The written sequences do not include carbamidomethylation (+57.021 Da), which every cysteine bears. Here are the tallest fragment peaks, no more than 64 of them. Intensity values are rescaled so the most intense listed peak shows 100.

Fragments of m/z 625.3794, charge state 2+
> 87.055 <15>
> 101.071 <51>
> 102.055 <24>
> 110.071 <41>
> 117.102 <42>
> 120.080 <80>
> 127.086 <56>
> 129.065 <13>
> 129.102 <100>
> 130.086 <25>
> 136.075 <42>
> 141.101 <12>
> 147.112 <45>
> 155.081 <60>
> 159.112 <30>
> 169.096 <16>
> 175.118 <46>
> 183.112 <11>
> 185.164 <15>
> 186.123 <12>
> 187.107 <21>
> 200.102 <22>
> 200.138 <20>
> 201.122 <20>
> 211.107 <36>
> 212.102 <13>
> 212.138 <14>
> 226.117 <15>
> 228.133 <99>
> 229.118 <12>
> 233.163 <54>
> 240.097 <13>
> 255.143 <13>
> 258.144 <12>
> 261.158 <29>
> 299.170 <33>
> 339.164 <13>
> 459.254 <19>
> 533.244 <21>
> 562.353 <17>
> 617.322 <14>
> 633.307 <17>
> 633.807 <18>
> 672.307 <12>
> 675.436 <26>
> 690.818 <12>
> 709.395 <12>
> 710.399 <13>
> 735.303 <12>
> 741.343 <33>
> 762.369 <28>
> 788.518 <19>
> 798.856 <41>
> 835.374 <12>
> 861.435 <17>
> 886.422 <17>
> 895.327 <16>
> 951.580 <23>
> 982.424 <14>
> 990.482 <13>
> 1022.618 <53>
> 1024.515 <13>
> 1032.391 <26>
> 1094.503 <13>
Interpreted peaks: y1 +K (147.11); y5 (562.35); y6 +I (675.44); y7 +I (788.52); y8 +Y (951.58); y9 +A (1022.62); b2 +VQ (228.13); b3 +A (299.17); y1-H2O (129.10); y1-NH3 (130.09); b2-NH3 (211.11); a2 (200.14); Imm-Q (101.07); Imm-Y (136.08)
Plausible peptides:
- VQAYIISSLKK (near certain, 99%)
Modifications: none; Molecular formula: C58H100N14O16; Precursor error: +0.1 ppm; Intensity explained: 35%; Bond coverage: 6 of 10; Protein: EH domain-containing protein 1 (EHD1, A0A671WGY5); Order not fixed by the main ion series: V1-Q2, S7-K10

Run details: Sampled organism(s): Sparus aurata. Experimental condition: material: skin mucus; treatment: hypoxia. Digestion protease: trypsin. Tandem mass spectra were obtained on Q Exactive.